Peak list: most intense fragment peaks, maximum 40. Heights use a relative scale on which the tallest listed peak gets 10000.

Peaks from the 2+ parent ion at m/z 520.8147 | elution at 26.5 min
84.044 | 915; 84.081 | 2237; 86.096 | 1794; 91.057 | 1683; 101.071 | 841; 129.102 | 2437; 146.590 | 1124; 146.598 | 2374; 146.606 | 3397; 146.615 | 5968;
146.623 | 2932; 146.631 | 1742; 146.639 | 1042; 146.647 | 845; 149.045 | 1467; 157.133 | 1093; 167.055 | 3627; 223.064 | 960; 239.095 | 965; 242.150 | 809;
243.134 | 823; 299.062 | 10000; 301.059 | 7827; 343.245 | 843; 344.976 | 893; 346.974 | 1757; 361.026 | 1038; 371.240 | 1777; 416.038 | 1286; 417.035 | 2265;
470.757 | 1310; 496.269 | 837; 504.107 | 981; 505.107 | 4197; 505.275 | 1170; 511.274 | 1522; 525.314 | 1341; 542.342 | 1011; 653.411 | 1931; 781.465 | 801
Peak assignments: 84.081 imm K-NH3, 653.411 b(6), 86.096 imm L/I, 371.240 b(3), 525.314 b(5), 84.044 imm Q-NH3, 343.245 a(3), 101.071 imm Q, 243.134 y(2)-NH3, 242.150 y(2)-H2O, 781.465 b(7)
Match: RTIPGKQQL
Probability correct: 90%
Modified residues: none
Elemental formula: C45H81N15O13
Error: +1.0 ppm
Backbone bonds with an ion: 4 of 8
From protein: T-complex protein 1 subunit eta (CCT7, Q99832)
Measured neutral mass: 1039.615 Da
Order taken from the database: R1-I3, P4-G5, Q8-L9

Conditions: This sample is of Homo sapiens origin. Sample details: run type: fraction series; strain: SK-N-MC expressing HLA-A*02:01; material: cells; health: Ewing sarcoma; treatment: interferon gamma; dose: 100 IU/mL; time: 24 h; extract: HLA class I peptides (bb7.2 immunoprecipitation); fraction: 1. Prep note: protease digestion skipped. MS/MS on Orbitrap Fusion, fragmentation by HCD.